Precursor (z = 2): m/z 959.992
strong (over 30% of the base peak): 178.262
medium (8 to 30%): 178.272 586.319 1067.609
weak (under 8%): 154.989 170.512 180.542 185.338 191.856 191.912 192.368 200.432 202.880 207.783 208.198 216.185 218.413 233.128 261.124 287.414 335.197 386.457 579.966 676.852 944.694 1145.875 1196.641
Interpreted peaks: 586.319 -> y5 | 1067.609 -> y10 | 1196.641 -> y11 +E
Peptide call: DSFPYLEPLSAIPDVQK (prob. 60%)

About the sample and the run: Recorded for this sample: organism: Papio (baboon). The peptides result from digestion with trypsin. The mass spectrometer used was Orbitrap Fusion Lumos, with HCD as the fragmentation method.